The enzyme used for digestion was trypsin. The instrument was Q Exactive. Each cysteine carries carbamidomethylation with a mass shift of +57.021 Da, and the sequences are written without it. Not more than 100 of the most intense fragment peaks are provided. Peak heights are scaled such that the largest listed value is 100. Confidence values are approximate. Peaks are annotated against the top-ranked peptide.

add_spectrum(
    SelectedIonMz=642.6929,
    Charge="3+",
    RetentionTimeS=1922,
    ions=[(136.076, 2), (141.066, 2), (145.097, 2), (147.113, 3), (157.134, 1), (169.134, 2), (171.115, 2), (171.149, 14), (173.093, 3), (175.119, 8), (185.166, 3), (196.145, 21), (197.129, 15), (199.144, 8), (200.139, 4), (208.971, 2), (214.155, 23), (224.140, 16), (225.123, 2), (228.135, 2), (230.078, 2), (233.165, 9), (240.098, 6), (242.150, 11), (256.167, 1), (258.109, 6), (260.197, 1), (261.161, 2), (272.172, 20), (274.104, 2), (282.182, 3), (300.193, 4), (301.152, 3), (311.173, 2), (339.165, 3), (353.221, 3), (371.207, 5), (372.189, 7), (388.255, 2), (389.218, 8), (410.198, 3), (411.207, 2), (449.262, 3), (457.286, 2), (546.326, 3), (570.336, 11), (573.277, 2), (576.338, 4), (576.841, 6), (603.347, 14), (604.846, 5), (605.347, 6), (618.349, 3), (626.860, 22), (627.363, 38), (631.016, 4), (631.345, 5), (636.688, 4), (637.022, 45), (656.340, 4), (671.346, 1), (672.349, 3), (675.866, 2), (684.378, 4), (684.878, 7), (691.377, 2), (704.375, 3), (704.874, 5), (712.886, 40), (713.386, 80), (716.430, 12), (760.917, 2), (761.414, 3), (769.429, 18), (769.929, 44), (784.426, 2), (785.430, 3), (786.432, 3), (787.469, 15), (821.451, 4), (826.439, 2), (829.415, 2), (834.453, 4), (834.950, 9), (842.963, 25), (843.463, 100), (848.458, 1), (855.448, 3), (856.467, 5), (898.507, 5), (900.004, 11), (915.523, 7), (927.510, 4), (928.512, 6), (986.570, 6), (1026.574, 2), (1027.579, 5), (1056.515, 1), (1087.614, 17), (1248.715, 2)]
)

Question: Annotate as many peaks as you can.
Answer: [(637.022, "prec-NH3+++"), (712.886, "y13++"), (842.963, "y15++"), (214.155, "a2"), (626.860, "y11++"), (769.429, "y14++"), (224.140, "b2-H2O"), (570.336, "y5"), (242.150, "b2"), (389.218, "b3"), (175.119, "y1"), (372.189, "b3-NH3"), (684.878, "y12++ isotope"), (576.841, "y10++ isotope"), (704.874, "y13-NH3++ isotope"), (898.507, "y8"), (371.207, "b3-H2O"), (576.338, "y10++"), (684.378, "y12++"), (834.453, "y15-NH3++"), (656.340, "b6-H2O"), (636.688, "prec-H2O+++"), (618.349, "y11-NH3++"), (704.375, "y13-NH3++"), (761.414, "y14-NH3++ isotope"), (225.123, "b2-NH3"), (274.104, "GDT internal"), (675.866, "y12-NH3++"), (760.917, "y14-NH3++")]

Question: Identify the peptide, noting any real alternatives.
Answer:
- QLFIGDTPREAKPLNAR 99%
Apparently also in the isolation window: VVTAQALGGTGALK (2+, m/z 643.38): y1 147.113, b2 199.144, y2 260.197, b3 300.193, y4 388.255, y6 546.326, y7 603.347, y8 716.430, y9 787.469, y10 915.523, y11 986.570, y12 1087.614